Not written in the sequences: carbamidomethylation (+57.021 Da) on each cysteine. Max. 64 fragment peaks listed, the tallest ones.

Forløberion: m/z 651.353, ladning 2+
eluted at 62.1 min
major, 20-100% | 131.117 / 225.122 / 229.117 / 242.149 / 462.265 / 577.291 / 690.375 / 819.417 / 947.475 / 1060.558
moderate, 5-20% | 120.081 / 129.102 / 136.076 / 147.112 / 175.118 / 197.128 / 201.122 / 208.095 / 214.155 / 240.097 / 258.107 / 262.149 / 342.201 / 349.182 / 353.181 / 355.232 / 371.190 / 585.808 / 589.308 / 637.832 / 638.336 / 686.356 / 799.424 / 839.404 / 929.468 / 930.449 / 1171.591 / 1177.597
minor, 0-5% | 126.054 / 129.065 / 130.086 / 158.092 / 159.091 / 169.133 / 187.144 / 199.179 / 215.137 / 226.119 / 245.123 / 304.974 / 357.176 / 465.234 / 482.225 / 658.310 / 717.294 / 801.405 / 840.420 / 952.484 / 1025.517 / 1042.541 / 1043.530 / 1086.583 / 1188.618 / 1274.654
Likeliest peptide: LQLQELDLSSR
Reliability: very high, 99%
Could also be: nothing close
Modified residues: none | Bonds covered: 10 of 10 | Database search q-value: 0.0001 | Measured neutral mass: 1300.691 Da | Stretches of unproven order: none
Peak labels: 175.12 = y1, 262.15 = y2, 349.18 = y3, 462.27 = y4, 577.29 = y5, 690.38 = y6, 819.42 = y7, 947.48 = y8, 1060.56 = y9, 1188.62 = y10, 242.15 = b2, 355.23 = b3, 158.09 = y1-NH3, 245.12 = y2-NH3, 801.41 = y7-H2O, 929.47 = y8-H2O, 930.45 = y8-NH3, 465.23 = y8-H2O^2, 1042.54 = y9-H2O, 1043.53 = y9-NH3, 1171.59 = y10-NH3, 585.81 = y10-H2O^2, 225.12 = b2-NH3, 214.16 = a2, 201.12 = int(LS), 240.10 = int(QE-H2O), 258.11 = int(QE), 353.18 = int(LQE-H2O), 371.19 = int(LQE)
Likely co-fragmented peptide: DLLLQPPPQLGHAGAEAAR [z=3] - 229.12 = b2, 342.20 = b3, 839.40 = y9, 1177.60 = y12, 1274.65 = y13

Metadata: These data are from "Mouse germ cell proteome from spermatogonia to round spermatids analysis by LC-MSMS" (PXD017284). The origin of the sample is Mus musculus. Conditions of this sample: material: male germ cells; fraction: fraction 2. Proteins were cut into peptides with trypsin. MS instrument: Q Exactive HF | fragmentation: HCD.